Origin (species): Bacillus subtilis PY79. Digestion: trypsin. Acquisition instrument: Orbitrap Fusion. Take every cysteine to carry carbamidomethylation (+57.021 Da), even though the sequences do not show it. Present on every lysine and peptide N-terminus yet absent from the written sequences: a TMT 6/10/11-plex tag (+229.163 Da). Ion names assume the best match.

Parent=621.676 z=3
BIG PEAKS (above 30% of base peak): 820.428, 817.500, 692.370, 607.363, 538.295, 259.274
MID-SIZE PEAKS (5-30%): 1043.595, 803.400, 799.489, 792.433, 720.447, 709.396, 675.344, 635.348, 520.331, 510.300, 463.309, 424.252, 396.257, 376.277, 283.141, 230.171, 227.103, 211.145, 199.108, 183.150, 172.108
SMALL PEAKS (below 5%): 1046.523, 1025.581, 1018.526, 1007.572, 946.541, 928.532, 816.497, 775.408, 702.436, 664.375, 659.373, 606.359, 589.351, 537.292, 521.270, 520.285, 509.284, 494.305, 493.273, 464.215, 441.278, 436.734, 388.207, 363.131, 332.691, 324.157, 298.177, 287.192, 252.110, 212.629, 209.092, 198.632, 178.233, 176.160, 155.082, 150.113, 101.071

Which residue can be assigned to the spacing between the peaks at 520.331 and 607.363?
That is a gap of 87.032, so it matches serine (S) (residue mass 87.032).

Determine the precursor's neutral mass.
Evaluating 3 × (m/z − 1.00728) gives 1862.006 Da.

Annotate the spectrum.
101.071 [immonium Q]; 155.082 [int PG]; 183.150 [int PL-CO]; 199.108 [int PE-CO]; 209.092 [int PE-H2O]; 211.145 [int PL]; 212.629 [b2 2+]; 227.103 [int PE]; 230.171 [whole tag]; 252.110 [int HN]; 283.141 [int PGQ]; 287.192 [b1]; 298.177 [int PLS]; 324.157 [int PEP]; 376.277 [y1]; 396.257 [a2]; 424.252 [b2]; 463.309 [y2]; 510.300 [a3]; 520.285 [b3-H2O]; 520.331 [y3]; 521.270 [b3-NH3]; 538.295 [b3]; 589.351 [y4-H2O]; 607.363 [y4]; 635.348 [b4]; 664.375 [a5]; 675.344 [b5-NH3]; 692.370 [b5]; 702.436 [y5-H2O]; 720.447 [y5]; 792.433 [a6]; 799.489 [y6-H2O]; 803.400 [b6-NH3]; 817.500 [y6]; 820.428 [b6]; 928.532 [y7-H2O]; 946.541 [y7]; 1018.526 [a8]; 1025.581 [y8-H2O]; 1043.595 [y8]; 1046.523 [b8]

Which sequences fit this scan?
GHNPGQPEPLSGSK
Estimated confidence: 0.99

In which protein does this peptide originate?
Small, acid-soluble spore protein P (sspP, P71032), residues 17 to 30.

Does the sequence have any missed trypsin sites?
No site was missed.

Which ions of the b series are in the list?
b1, b2, b3, b4, b5, b6 and b8.